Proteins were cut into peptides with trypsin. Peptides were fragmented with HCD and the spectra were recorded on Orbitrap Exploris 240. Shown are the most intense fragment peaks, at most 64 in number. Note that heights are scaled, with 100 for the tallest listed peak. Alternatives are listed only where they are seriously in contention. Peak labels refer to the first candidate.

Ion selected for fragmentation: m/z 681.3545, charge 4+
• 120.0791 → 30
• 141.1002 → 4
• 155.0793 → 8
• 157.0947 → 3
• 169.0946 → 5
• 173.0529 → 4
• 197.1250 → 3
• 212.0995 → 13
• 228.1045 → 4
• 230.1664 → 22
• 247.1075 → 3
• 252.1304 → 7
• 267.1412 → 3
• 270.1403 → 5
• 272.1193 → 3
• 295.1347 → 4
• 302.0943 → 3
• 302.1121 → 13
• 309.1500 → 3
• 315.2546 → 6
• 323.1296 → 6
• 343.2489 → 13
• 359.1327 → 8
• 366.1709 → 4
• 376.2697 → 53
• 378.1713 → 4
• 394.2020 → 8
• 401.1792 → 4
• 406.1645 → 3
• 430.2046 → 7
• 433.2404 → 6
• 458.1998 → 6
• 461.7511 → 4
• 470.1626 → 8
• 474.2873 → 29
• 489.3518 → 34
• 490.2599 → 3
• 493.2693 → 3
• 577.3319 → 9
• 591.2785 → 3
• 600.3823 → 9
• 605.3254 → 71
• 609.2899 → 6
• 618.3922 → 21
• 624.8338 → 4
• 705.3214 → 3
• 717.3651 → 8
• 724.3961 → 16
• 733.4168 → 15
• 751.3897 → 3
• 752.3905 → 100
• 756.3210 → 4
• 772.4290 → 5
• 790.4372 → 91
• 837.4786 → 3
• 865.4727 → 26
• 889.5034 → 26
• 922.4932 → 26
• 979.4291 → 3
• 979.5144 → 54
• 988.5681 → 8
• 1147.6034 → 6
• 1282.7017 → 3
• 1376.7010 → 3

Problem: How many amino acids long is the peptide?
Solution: 22 residues in total.

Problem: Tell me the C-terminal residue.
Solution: Lysine, i.e. K.

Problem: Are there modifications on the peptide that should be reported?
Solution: Yes, specifically a TMT 6/10/11-plex tag on the N-terminus, oxidation on M15 and a TMT 6/10/11-plex tag on K22.

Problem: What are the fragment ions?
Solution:
mz,ion
376.27,y1 +K(tmt)
489.35,y2 +L
618.39,y3 +E
733.42,y4 +D
790.44,y5 +G
889.50,y6 +V
988.57,y7 +V
343.25,b1 +(tmt)-I
474.29,b2 +M
605.33,b3 +M
752.39,b4 +F
865.47,b5 +I
922.49,b6 +G
979.51,b7 +G
1147.60,b9 +PA
1376.70,b11 +TQ
600.38,y3-H2O
772.43,y5-H2O
1282.70,y11-CH4SO
315.25,a1
577.33,a3
724.40,a4
837.48,a5
141.10,PA-CO internal
155.08,GP internal
157.09,VG internal
169.09,PA internal
173.05,GD internal
212.10,GGP internal
247.11,M(ox)V internal
252.13,PAT-H2O internal
270.14,PAT internal
272.12,VGD internal
302.09,GDE internal
302.11,PGM(ox) internal
359.13,GPGM(ox) internal
401.18,PGM(ox)V internal
120.08,imm F
230.17,whole tag

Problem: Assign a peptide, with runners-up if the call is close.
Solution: (tmt)-IMMFIGGPATQGPGM(ox)VVGDELK(tmt)
P(correct): 0.99

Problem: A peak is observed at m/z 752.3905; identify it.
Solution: The peak at m/z 752.3905 is b4: the first 4 residues (IMMF), charge 1+.

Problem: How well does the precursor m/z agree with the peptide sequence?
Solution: m/z (calc) = 681.3650; error = -15.4 ppm.

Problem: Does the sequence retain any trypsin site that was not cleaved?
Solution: There are none.